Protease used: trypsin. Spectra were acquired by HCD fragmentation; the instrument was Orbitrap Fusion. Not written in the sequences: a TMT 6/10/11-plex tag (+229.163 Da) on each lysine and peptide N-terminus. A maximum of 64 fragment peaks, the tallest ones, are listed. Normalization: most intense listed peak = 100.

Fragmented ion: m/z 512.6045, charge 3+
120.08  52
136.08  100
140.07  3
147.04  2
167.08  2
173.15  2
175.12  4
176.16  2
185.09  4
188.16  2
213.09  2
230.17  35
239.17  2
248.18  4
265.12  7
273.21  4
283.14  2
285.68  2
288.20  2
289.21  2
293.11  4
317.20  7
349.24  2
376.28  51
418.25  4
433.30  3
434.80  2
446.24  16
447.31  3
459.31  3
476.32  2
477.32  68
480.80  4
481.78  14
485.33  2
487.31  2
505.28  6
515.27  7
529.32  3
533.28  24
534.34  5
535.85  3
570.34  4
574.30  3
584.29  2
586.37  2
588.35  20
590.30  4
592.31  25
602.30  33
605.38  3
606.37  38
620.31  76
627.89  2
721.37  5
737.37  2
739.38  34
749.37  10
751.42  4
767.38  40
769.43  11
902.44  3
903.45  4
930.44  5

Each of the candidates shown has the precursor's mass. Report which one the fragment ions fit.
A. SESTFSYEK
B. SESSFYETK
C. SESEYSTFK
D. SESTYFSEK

Select B (SESSFYETK). Matched b and y ions per candidate: 4 for A, 11 for B, 4 for C and 4 for D.

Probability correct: 0.99
Assignments: {"120.08": "Imm-F", "136.08": "Imm-Y", "230.17": "tag ion", "239.17": "y2(2+)", "265.12": "int YE-CO", "289.21": "a1", "293.11": "int YE", "317.20": "b1", "376.28": "y1", "418.25": "a2", "446.24": "b2", "459.31": "y2-H2O", "477.32": "y2", "505.28": "a3", "515.27": "b3-H2O", "533.28": "b3", "588.35": "y3-H2O", "592.31": "a4", "602.30": "b4-H2O", "606.37": "y3", "620.31": "b4", "739.38": "a5", "749.37": "b5-H2O", "751.42": "y4-H2O", "767.38": "b5", "769.43": "y4", "902.44": "a6", "903.45": "a6+i", "930.44": "b6"}